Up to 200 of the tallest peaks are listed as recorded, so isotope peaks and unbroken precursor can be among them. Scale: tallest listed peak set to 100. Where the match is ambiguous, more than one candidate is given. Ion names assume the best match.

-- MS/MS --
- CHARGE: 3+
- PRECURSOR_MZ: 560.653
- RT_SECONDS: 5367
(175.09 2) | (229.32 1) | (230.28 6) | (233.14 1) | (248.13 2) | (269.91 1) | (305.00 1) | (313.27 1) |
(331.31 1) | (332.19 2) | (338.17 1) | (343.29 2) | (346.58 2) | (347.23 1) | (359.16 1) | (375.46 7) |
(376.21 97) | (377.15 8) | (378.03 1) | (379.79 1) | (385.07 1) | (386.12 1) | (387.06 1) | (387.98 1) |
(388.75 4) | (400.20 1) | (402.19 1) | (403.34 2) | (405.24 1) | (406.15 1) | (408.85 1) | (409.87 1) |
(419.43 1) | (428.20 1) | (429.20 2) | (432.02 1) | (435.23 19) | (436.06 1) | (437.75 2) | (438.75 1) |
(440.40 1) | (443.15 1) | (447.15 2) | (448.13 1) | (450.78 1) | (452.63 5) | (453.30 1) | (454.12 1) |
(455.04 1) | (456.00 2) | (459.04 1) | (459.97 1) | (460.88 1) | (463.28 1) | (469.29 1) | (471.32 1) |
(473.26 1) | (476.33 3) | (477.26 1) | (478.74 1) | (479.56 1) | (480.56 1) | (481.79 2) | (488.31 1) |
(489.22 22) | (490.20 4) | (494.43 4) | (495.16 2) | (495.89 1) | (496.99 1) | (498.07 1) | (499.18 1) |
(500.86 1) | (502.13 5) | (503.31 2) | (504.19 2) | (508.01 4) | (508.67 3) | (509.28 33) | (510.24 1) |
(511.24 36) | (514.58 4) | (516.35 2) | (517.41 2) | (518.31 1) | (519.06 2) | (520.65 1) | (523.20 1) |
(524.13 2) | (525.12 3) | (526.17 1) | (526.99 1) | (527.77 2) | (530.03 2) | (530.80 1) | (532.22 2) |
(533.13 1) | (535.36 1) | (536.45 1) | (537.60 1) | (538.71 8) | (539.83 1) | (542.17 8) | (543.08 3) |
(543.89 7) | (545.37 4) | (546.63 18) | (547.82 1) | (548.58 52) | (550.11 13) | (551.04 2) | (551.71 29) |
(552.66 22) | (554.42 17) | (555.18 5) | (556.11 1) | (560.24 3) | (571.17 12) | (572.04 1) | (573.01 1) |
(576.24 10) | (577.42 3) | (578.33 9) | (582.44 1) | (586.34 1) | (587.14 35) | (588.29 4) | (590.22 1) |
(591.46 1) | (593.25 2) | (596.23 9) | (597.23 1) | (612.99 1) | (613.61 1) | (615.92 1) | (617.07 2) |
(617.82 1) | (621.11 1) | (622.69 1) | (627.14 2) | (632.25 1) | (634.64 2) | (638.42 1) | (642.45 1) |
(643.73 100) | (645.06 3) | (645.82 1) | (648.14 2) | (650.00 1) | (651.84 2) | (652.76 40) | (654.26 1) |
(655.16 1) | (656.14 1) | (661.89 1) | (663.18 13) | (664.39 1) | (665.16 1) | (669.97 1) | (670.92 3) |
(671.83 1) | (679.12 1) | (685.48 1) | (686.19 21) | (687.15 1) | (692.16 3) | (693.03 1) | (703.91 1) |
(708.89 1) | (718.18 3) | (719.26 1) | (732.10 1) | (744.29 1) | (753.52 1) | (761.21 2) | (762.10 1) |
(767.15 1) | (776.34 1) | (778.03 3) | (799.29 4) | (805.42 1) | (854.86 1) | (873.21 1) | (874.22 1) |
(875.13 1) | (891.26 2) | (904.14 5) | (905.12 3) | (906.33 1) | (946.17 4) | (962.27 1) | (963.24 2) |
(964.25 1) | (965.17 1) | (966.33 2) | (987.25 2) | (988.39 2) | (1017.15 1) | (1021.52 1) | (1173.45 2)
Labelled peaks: 332.19 = y4^2+, 376.21 = y1, 377.15 = y1 13C, 388.75 = y5^2+, 452.63 = b5^2+, 489.22 = y2, 509.28 = b6^2+, 576.24 = y3, 577.42 = y3 13C, 596.23 = b8^2+ or y8^2+, 643.73 = b9-18^2+, 652.76 = b9^2+, 663.18 = y4, 718.18 = b4, 719.26 = b4 13C
Possible peptides:
#1 [TMT6plex]-EMEVWISSLK[TMT6plex]: very strong
Formula: C71[13C]8H128N14[15N]2O21S
Calculated mass: 1678.9370 Da
Matched intensity: 38%
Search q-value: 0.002
Neutral mass: 1678.937 Da
Stretches of unproven order: E1-V4

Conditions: Sample origin: Mus musculus. Protease used: trypsin. Fragmented by CID. The fragment scans are low resolution (about ±0.5 m/z).